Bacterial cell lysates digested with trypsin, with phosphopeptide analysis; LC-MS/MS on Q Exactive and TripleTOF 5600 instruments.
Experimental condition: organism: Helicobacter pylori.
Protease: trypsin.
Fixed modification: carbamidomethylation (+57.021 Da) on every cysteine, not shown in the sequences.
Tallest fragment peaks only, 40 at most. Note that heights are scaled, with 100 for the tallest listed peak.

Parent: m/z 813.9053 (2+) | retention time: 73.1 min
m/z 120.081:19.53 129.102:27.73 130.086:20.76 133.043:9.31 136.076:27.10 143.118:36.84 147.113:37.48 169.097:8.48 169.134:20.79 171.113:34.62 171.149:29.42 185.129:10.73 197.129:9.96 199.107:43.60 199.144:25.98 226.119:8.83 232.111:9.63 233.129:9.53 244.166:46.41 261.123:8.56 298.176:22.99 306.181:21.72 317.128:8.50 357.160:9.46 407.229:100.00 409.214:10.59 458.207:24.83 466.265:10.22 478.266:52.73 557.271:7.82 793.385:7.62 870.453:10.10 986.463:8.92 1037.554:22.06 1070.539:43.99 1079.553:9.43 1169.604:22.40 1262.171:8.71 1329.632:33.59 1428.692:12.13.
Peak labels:
  147.113 y1+
  407.229 y3+
  478.266 y4+
  1070.539 y9+
  1169.604 y10+
  1329.632 y11+
  1428.692 y12+
  199.107 b2+
  298.176 b3+
  458.207 b4+
  557.271 b5+
  129.102 y1-H2O+
  130.086 y1-NH3+
  171.113 a2+
  169.097 int. AP
  169.134 int. PV-CO
  185.129 int. IA
  197.129 int. PV
  233.129 int. PY-CO
  261.123 int. PY
  317.128 int. CVG
  357.160 int. PVC
  133.043 imm(C(cam))
  136.076 imm(Y)
ID: TPVCVGVCYIAPYK
Confidence: confident
Calculated monoisotopic mass: 1625.7946 Da
Mass error: +0.9 ppm
Matched intensity: 68%
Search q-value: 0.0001
Measured neutral mass: 1625.796 Da
Residues the ladder does not order: T1-P2, G6-I10, P12-Y13